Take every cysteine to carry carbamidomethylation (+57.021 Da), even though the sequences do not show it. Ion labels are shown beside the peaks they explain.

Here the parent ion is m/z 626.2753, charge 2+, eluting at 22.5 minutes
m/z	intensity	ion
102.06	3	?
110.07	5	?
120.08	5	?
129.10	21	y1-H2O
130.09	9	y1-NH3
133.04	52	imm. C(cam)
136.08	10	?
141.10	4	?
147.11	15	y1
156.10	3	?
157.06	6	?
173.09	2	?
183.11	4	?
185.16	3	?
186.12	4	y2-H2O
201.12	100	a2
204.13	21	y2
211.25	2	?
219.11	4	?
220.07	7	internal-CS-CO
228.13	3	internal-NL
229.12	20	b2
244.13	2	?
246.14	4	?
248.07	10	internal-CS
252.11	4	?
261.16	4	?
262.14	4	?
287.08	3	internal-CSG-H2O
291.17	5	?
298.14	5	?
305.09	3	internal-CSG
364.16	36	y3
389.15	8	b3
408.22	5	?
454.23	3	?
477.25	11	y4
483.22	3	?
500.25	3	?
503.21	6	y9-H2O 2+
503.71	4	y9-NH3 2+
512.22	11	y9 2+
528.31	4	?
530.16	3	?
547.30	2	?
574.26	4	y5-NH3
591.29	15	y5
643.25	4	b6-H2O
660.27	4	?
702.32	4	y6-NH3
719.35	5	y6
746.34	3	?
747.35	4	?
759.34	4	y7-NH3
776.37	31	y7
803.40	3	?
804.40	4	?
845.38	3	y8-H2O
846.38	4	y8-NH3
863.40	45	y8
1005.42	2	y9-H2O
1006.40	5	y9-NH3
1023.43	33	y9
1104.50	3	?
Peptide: DICSGQNLCGK
How sure: firm
Modified residues: only the fixed ones | Theoretical neutral mass: 1250.5384 Da | Matched intensity: 81% | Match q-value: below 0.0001 | Protein match: MAM and LDL-receptor class A domain-containing protein 2-like (LOC116297172, A0A6P8I808) | Residues: 9209-9219 | Measured neutral mass: 1250.536 Da

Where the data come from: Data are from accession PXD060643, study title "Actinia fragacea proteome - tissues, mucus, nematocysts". Taxon: Actinia fragacea. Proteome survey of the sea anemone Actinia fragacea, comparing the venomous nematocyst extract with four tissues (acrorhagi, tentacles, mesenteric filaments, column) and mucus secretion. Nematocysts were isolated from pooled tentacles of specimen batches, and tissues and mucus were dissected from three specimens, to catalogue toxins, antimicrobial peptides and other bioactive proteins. Recorded for this sample: material: nematocysts; extract: SDT buffer protein extract, trypsin digest. The proteins underwent trypsin digestion. MS/MS acquired on Q Exactive HF.